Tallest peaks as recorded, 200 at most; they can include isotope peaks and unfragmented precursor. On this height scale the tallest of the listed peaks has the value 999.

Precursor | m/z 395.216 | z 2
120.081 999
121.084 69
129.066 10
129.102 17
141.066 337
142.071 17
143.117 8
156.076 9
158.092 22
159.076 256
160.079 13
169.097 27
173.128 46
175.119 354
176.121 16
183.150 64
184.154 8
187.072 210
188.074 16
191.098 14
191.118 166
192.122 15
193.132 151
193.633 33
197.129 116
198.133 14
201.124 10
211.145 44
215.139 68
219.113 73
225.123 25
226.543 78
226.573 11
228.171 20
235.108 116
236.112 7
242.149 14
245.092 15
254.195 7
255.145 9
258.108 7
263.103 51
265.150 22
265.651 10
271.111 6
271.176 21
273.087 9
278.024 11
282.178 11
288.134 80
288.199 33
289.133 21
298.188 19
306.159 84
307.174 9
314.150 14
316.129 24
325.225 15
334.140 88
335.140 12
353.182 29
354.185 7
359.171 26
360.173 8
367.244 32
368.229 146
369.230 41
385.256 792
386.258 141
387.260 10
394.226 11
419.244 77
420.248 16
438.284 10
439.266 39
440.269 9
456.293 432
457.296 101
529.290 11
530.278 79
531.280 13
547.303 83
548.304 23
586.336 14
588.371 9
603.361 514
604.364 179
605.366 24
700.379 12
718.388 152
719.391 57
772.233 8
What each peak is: 175.119 [y1 +R], 288.199 [y2 +I], 385.256 [y3 +P], 456.293 [y4 +A], 603.361 [y5 +F], 718.388 [y6 +D], 187.072 [b2 +AD], 334.140 [b3 +F], 158.092 [y1-NH3], 271.176 [y2-NH3], 367.244 [y3-H2O], 368.229 [y3-NH3], 438.284 [y4-H2O], 439.266 [y4-NH3], 586.336 [y5-NH3], 700.379 [y6-H2O], 316.129 [b3-H2O], 159.076 [a2], 169.097 [internal AP], 183.150 [internal PI-CO], 191.118 [internal FA-CO], 211.145 [internal PI], 219.113 [internal FA], 235.108 [internal DF-CO], 263.103 [internal DF], 120.081 [F immonium], 121.084 [F immonium M+1], 160.079 [a2 M+1], 176.121 [y1 M+1], 184.154 [internal PI-CO M+1], 188.074 [b2 M+1], 192.122 [internal FA-CO M+1], 236.112 [internal DF-CO M+1], 335.140 [b3 M+1], 369.230 [y3-NH3 M+1], 386.258 [y3 M+1], 387.260 [y3 M+2], 440.269 [y4-NH3 M+1], 457.296 [y4 M+1], 604.364 [y5 M+1], 605.366 [y5 M+2], 719.391 [y6 M+1]
Assignment: ADFAPIR
Chance of being right: 0.99
Other contenders: none
PTMs: none
Elemental formula: C36H56N10O10
Calculated mass: 788.4181 Da
Observed mass: 788.417 Da

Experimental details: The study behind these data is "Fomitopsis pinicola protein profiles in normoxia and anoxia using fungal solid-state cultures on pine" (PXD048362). Taxonomy: Fomitopsis pinicola. Digested with trypsin. Data acquired on Orbitrap Exploris 480.